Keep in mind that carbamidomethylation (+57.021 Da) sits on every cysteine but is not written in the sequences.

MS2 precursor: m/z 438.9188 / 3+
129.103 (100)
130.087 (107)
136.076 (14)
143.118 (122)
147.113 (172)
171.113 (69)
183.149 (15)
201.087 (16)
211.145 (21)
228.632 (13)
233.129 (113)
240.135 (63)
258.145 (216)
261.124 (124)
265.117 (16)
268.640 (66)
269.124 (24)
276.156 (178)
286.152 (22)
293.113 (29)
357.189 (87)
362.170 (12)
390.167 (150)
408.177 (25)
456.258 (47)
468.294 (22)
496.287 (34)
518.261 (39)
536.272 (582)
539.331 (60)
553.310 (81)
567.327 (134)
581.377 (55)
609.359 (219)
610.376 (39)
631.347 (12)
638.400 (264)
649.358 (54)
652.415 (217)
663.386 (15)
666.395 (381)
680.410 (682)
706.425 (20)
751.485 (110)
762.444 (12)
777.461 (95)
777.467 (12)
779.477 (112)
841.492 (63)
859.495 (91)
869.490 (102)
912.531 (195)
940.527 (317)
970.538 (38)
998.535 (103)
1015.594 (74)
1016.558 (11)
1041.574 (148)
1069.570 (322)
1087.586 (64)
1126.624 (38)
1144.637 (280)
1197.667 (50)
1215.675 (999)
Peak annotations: 1215.675 = y10 | 536.272 = y4 | 666.395 = b6 | 1144.637 = y9 | 638.400 = a6 | 258.145 = y2-H2O | 276.156 = y2 | 147.113 = y1 | 390.167 = int(PYE) | 261.124 = int(PY) | 143.118 = a2 | 233.129 = int(PY-CO) | 779.477 = b7 | 751.485 = a7 | 130.087 = y1-NH3 | 129.103 = y1-H2O | 859.495 = y7 | 357.189 = int(AER) | 553.310 = b5 | 1015.594 = y8 | 171.113 = b2 | 268.640 = y4++ | 649.358 = y5 | 1197.667 = y10-H2O | 456.258 = b4 | 518.261 = y4-H2O | 1126.624 = y9-H2O | 496.287 = int(ERPL) | 293.113 = int(YE) | 286.152 = int(ER) | 211.145 = int(PL) | 265.117 = int(YE-CO) | 201.087 = int(AE) | 183.149 = int(PL-CO) | 136.076 = imm(Y) | 228.632 = b4++ | 762.444 = y6 | 631.347 = y5-H2O
Best match: VAERPLLPYEK (very high)
Formula: C61H99N15O17; Theoretical neutral mass: 1313.7343 Da; Error: +0.2 ppm; Species: Trichoplusia ni; Observed mass: 1313.735 Da

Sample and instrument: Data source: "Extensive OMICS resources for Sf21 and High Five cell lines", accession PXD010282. The study covers Spodoptera frugiperda and Trichoplusia ni. Sample details: strain: High Five; material: cells; extract: tryptic peptides, high pH reversed-phase prefractionated; method: MaxQuant Andromeda peak list, HCD FTMS. Digested with trypsin. Fragment m/z values are singly charged equivalents where a charge could be assigned, and as recorded otherwise.